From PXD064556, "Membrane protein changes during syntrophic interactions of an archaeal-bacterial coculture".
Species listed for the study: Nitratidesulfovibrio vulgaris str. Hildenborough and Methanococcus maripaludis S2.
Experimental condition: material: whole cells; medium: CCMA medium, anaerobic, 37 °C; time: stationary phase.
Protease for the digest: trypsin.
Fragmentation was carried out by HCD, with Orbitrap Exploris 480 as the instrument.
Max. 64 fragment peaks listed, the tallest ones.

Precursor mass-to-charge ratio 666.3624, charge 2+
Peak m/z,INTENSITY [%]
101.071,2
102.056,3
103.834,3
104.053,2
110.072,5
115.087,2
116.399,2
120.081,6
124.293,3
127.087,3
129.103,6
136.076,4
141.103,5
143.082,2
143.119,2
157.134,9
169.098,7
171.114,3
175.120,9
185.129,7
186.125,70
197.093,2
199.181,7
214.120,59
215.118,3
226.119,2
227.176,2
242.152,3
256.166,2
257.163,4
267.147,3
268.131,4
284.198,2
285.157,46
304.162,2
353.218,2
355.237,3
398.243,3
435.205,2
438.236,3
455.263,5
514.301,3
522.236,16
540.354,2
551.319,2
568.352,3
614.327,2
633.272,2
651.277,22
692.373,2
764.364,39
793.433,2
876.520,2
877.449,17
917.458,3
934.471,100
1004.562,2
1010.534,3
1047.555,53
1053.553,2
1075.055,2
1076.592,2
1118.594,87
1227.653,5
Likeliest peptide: NVALGLLESMER, 90%
Molecular formula: C56H98N16O19S | Calculated mass: 1330.6915 Da | Precursor error: +14.1 ppm | Matched intensity: 88% | Protein: Hydrolase, alpha/beta fold family (DVU_0642, Q72ED6) | Location: 130-141 | Protein's organism: Nitratidesulfovibrio vulgaris | Precursor neutral mass: 1330.710 Da
Peak annotations: immonium E 102.056; immonium M 104.053; internal-VA-CO 143.119; internal-AL-CO 157.134; internal-VA 171.114; y1+ 175.120; internal-AL 185.129; a2+ 186.125; b2-NH3+ 197.093; internal-LL-CO 199.181; b2+ 214.120; internal-LL 227.176; internal-ALG 242.152; a3+ 257.163; b3-H2O+ 267.147; b3-NH3+ 268.131; internal-VAL 284.198; b3+ 285.157; y2+ 304.162; internal-ALGL 355.237; b4+ 398.243; y3+ 435.205; b5-NH3+ 438.236; b5+ 455.263; y4+ 522.236; a6+ 540.354; b6-NH3+ 551.319; b6+ 568.352; y5-H2O+ 633.272; y5+ 651.277; y6+ 764.364; y7+ 877.449; y8+ 934.471; b10-H2O+ 1010.534; y9+ 1047.555; y10+ 1118.594